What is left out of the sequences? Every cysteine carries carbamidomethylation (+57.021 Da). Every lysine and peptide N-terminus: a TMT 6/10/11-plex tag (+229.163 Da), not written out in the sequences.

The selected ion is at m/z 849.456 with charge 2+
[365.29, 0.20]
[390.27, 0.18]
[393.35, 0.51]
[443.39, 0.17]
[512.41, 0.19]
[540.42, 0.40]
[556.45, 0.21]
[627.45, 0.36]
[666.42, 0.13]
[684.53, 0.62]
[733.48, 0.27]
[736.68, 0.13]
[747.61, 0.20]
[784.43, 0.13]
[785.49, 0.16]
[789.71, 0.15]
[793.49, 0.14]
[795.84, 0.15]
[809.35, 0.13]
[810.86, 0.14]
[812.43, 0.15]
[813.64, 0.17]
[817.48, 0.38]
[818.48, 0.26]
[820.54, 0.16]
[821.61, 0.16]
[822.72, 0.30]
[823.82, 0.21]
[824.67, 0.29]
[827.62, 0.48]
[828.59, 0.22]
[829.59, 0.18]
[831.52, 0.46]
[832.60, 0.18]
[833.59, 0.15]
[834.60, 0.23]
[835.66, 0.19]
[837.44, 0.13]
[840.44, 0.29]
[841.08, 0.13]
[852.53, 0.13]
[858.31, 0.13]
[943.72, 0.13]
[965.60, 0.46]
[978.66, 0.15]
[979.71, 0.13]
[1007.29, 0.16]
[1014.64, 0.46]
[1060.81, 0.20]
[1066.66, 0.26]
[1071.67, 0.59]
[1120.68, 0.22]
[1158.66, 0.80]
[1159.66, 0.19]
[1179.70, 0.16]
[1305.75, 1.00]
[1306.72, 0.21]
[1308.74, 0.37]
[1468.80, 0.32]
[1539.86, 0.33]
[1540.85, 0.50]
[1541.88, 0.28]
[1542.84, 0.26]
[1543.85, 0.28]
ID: YFSGPAITLENTR - almost certain
Modifications: only the fixed ones; Monoisotopic mass: 1696.8987 Da; Intensity explained: 47%; Bond coverage: 9 of 12; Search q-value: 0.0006; Residues the ladder does not order: P5-A6, N11-R13
Assignments:
[365.29, 0.20] a1
[390.27, 0.18] y3
[393.35, 0.51] b1
[443.39, 0.17] ?
[512.41, 0.19] a2
[540.42, 0.40] b2
[556.45, 0.21] ?
[627.45, 0.36] b3
[666.42, 0.13] b4-H2O
[684.53, 0.62] b4
[733.48, 0.27] y6
[736.68, 0.13] ?
[747.61, 0.20] ?
[784.43, 0.13] ?
[785.49, 0.16] ?
[789.71, 0.15] ?
[793.49, 0.14] ?
[795.84, 0.15] ?
[809.35, 0.13] ?
[810.86, 0.14] ?
[812.43, 0.15] ?
[813.64, 0.17] ?
[817.48, 0.38] ?
[818.48, 0.26] ?
[820.54, 0.16] ?
[821.61, 0.16] ?
[822.72, 0.30] ?
[823.82, 0.21] ?
[824.67, 0.29] ?
[827.62, 0.48] ?
[828.59, 0.22] ?
[829.59, 0.18] ?
[831.52, 0.46] ?
[832.60, 0.18] ?
[833.59, 0.15] ?
[834.60, 0.23] b6-H2O
[835.66, 0.19] ?
[837.44, 0.13] ?
[840.44, 0.29] p-H2O^2
[841.08, 0.13] ?
[852.53, 0.13] b6
[858.31, 0.13] ?
[943.72, 0.13] ?
[965.60, 0.46] b7
[978.66, 0.15] ?
[979.71, 0.13] ?
[1007.29, 0.16] ?
[1014.64, 0.46] y9
[1060.81, 0.20] ?
[1066.66, 0.26] b8
[1071.67, 0.59] y10
[1120.68, 0.22] ?
[1158.66, 0.80] y11
[1159.66, 0.19] y11 isotope
[1179.70, 0.16] b9
[1305.75, 1.00] y12
[1306.72, 0.21] y12 isotope
[1308.74, 0.37] b10
[1468.80, 0.32] ?
[1539.86, 0.33] ?
[1540.85, 0.50] ?
[1541.88, 0.28] ?
[1542.84, 0.26] ?
[1543.85, 0.28] ?

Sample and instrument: Sampled organism(s): Mus musculus. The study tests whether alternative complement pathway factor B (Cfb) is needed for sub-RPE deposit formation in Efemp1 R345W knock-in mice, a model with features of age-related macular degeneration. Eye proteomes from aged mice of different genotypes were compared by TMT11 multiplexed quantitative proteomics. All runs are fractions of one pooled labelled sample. Proteins were proteolysed with trypsin. Tandem mass spectra were obtained on Orbitrap Fusion Lumos by means of CID fragmentation. The fragment scans are low resolution (about ±0.5 m/z).